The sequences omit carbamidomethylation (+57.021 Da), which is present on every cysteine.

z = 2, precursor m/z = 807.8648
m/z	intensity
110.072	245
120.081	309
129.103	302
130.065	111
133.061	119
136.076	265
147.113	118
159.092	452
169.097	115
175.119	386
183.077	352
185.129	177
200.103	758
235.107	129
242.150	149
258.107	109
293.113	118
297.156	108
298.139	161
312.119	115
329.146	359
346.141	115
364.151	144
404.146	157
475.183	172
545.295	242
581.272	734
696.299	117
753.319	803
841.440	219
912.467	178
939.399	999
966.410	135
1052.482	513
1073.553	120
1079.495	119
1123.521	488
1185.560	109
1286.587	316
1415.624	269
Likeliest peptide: AQEYALWGDSSTMR (0.99)
Modifications: none; Elemental formula: C69H103N19O24S; Theoretical neutral mass: 1613.7144 Da; Share of listed intensity explained: 72%; Bond coverage: 9 of 13; Neutral mass: 1613.715 Da; Residues whose order the peaks leave open: A1-Q2, S10-M13
Assignments:
m/z 175.119: y1
m/z 581.272: y5
m/z 696.299: y6
m/z 753.319: y7
m/z 939.399: y8
m/z 1052.482: y9
m/z 1123.521: y10
m/z 1286.587: y11
m/z 1415.624: y12
m/z 200.103: b2
m/z 329.146: b3
m/z 183.077: b2-NH3
m/z 312.119: b3-NH3
m/z 475.183: b4-NH3
m/z 185.129: internal-AL
m/z 235.107: internal-YA
m/z 258.107: internal-QE
m/z 293.113: internal-EY
m/z 346.141: internal-EYA-H2O
m/z 364.151: internal-EYA
m/z 136.076: immonium Y
m/z 159.092: immonium W

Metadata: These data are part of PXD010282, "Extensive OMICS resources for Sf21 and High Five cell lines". The study's record names Spodoptera frugiperda and Trichoplusia ni. The sample: strain: Sf21; material: cells; extract: tryptic peptides, high pH reversed-phase prefractionated; method: MaxQuant Andromeda peak list, HCD FTMS. Proteins were digested with trypsin. These are deconvoluted peaks, so an ion of higher charge, the precursor included, can appear at its 1+ m/z.